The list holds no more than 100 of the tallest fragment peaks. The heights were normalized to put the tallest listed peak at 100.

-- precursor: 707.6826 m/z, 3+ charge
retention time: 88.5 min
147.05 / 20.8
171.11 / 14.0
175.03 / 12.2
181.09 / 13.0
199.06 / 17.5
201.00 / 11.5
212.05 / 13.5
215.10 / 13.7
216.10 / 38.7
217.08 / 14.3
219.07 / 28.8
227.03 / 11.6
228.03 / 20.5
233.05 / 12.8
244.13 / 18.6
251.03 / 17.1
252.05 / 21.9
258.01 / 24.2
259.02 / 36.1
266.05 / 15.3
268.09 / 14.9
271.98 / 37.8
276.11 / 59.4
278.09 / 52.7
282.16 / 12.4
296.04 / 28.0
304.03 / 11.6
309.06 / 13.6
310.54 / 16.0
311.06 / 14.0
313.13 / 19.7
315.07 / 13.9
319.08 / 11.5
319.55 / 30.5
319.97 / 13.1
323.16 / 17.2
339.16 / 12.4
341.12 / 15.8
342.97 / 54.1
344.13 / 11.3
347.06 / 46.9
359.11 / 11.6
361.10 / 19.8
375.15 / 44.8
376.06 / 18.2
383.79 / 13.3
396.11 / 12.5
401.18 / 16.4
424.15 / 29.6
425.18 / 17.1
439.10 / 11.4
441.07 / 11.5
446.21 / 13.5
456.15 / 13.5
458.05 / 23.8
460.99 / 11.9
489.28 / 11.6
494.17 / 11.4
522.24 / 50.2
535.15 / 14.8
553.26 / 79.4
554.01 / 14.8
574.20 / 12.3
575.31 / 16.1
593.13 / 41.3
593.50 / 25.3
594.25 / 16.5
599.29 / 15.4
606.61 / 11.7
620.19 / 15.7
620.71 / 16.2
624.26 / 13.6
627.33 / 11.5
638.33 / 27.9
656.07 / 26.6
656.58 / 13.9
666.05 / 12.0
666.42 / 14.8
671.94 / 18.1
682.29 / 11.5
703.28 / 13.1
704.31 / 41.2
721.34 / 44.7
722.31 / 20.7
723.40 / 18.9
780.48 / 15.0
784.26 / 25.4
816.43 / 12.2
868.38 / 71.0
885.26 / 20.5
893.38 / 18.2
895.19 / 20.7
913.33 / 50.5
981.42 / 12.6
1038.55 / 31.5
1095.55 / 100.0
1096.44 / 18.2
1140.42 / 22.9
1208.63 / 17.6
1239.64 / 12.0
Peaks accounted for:
| m/z | ion |
|---|---|
| 147.05 | y1 +K |
| 276.11 | y2 +E |
| 375.15 | y3 +V |
| 522.24 | y4 +F |
| 593.13 | y5 +A |
| 721.34 | y6 +Q |
| 868.38 | y7 +F |
| 981.42 | y8 +L |
| 1038.55 | y9 +G |
| 1095.55 | y10 +G |
| 1208.63 | y11 +L |
| 361.10 | b3 +EC(+57.02)A |
| 458.05 | b4 +P |
| 278.09 | b5++ +P |
| 784.26 | b7 +TQ |
| 913.33 | b8 +E |
| 1140.42 | b11 +LGG |
| 627.33 | b12++ +L |
| 575.31 | y5-H2O |
| 703.28 | y6-H2O |
| 704.31 | y6-NH3 |
| 271.98 | b2-H2O |
| 722.31 | y6 isotope |
| 1096.44 | y10 isotope |
Proposed peptides:
  EC(+57.02)APPTQELGGLFQAFVEK, 99%
Formula: C95H145N23O30S
Explained intensity: 38%
Bonds covered: 15 of 18
Residues the ladder does not order: E1-A3, T6-Q7

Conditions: Proteins were cut into peptides with trypsin. The spectra were recorded with HCD fragmentation. Low-resolution MS/MS; allow 0.5 m/z on fragment masses.